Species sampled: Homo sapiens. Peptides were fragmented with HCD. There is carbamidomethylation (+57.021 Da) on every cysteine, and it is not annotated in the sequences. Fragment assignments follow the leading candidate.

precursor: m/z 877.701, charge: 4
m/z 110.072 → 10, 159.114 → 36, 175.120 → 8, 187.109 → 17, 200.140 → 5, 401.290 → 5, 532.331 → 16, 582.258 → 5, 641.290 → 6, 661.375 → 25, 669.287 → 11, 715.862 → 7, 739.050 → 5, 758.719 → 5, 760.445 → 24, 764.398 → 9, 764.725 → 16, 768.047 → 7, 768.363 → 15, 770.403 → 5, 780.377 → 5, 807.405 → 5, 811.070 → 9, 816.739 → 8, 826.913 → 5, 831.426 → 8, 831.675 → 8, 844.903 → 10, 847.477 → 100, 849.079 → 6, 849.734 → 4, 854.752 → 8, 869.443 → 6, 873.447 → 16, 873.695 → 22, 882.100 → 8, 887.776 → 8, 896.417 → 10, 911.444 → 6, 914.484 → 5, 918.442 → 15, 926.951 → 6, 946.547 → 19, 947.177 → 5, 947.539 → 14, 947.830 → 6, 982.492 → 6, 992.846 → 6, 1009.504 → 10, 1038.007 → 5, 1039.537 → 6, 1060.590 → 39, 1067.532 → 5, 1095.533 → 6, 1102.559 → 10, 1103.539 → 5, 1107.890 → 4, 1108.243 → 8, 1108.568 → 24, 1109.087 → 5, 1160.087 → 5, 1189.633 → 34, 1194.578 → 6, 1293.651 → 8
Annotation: y1 at 175.12, y3 at 401.29, y4 at 532.33, y5 at 661.38, y6 at 760.45, y7 at 847.48, y8 at 946.55, y9 at 1060.59, y10 at 1189.63, y17^2 at 1039.54, y18^3 at 739.05, y24^3 at 947.18, y28^3 at 1107.89, b2 at 187.11, b6 at 669.29, b7 at 768.36, b8 at 896.42, b9 at 1009.50, b11 at 1194.58, b12 at 1293.65, b13^2 at 715.86, b14^2 at 780.38, b15^2 at 844.90, b16^2 at 918.44, b17^2 at 982.49, b19^2 at 1103.54, b20^2 at 1160.09, b21^3 at 816.74, b22^3 at 854.75, b23^3 at 887.78, y13-NH3^2 at 764.40, b18-NH3^2 at 1038.01, a2 at 159.11, a6 at 641.29, prec-NH3^4 at 873.45, imm. H at 110.07, prec-NH3^4 13C at 873.70
Possible identities:
- SVEDTHVQIGQVHEEFKQNIENVSVEMLLR (confident, 99%)
Chemical formula: C151H243N43O51S
Monoisotopic mass: 3506.7464 Da
Bond coverage: 22 of 29
Organism: Homo sapiens
Measured neutral mass: 3506.775 Da